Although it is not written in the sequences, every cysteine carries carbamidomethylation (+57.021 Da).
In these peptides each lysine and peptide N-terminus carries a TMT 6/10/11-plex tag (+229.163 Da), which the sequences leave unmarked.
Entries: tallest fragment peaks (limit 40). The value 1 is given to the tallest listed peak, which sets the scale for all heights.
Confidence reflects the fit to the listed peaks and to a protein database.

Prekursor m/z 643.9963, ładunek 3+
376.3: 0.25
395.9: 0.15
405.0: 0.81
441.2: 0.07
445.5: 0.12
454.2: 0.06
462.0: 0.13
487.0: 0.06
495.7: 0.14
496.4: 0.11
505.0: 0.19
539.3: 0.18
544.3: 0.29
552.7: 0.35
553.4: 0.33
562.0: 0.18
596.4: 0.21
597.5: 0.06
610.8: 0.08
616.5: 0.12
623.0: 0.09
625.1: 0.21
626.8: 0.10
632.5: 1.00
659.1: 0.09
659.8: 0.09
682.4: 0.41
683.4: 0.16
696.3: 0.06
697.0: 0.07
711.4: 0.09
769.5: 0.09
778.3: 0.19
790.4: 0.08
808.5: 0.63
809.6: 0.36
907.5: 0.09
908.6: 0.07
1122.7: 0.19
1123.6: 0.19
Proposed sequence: YMGTPQTNPDGYK
Est. probability: 99%
Calculated monoisotopic mass: 1928.9708 Da; Share of listed intensity explained: 66%; Bonds covered: 9 of 12; Source protein: Dipeptidyl aminopeptidase B (PAPYR_5203, A0ABQ8UI67); Position in protein: 702-714; Species: Paratrimastix pyriformis; Residues whose order the peaks leave open: M2-T4, P5-Q6
Matched peaks:
376.3 → y1 +K
539.3 → y2 +Y
596.4 → y3 +G
711.4 → y4 +D
808.5 → y5 +P
405.0 → y5++
462.0 → y6++ +N
625.1 → y9++ +PQT
769.5 → y12++ +MGT
682.4 → b4
907.5 → b6 +PQ
454.2 → b6++
505.0 → b7++ +T
1122.7 → b8 +N
562.0 → b8++
610.8 → b9++ +P
696.3 → b11++ +DG
778.3 → b12++ +Y
790.4 → y5-H2O
445.5 → b6-H2O++
495.7 → b7-H2O++
552.7 → b8-H2O++
597.5 → y3 M+1
683.4 → b4 M+1
809.6 → y5 M+1
908.6 → b6 M+1

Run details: The sample material stems from Paratrimastix pyriformis. The sample: material: cells; tmt channels: differential centrifugation subcellular fractions (LOPIT). Digest: trypsin. Spectra were acquired by CID fragmentation; the instrument was Orbitrap Fusion. Expect fragment mass errors of up to 0.5 m/z.